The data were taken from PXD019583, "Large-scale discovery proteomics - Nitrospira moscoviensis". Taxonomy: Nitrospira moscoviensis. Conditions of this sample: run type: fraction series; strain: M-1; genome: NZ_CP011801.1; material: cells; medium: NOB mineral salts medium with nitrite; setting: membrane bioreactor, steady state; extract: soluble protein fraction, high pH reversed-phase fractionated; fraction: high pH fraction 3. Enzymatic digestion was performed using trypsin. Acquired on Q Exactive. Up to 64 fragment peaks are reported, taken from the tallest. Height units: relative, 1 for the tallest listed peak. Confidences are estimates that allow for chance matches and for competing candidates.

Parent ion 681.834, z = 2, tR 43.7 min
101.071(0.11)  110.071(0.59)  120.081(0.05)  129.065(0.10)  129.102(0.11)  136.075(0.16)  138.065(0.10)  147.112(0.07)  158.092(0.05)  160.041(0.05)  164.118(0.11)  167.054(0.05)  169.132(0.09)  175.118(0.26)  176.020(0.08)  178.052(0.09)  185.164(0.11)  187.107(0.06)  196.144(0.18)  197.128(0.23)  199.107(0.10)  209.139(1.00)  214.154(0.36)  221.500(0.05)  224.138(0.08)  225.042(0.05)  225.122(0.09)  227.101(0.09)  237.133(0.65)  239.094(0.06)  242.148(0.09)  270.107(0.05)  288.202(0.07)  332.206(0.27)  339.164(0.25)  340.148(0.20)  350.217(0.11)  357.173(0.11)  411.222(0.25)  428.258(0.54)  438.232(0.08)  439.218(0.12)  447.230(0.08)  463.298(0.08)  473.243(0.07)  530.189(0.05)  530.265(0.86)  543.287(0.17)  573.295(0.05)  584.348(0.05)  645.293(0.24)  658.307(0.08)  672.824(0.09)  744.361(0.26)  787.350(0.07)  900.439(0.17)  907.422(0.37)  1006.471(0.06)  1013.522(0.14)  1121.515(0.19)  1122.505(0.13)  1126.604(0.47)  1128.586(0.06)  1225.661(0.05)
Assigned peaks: 175.118 is y1 +R, 473.243 is y5, 530.265 is y6 +G, 645.293 is y7 +N(+0.98), 744.361 is y8 +V, 907.422 is y9 +Y, 1121.515 is y11 +DV, 242.148 is b2 +QI, 357.173 is b3 +D, 158.092 is y1-NH3, 224.138 is b2-H2O, 225.122 is b2-NH3, 339.164 is b3-H2O, 340.148 is b3-NH3, 438.232 is b4-H2O, 439.218 is b4-NH3, 101.071 is a1, 214.154 is a2, 672.824 is p-H2O++, 270.107 is internal N(+0.98)GP, 136.075 is Y immonium
Matches:
- QIDVYVN(+0.98)GPGSGR, 99%
Monoisotopic mass: 1361.6575 Da | Share of listed intensity explained: 37% | Bond coverage: 8 of 12 | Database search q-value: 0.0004 | Measured neutral mass: 1361.653 Da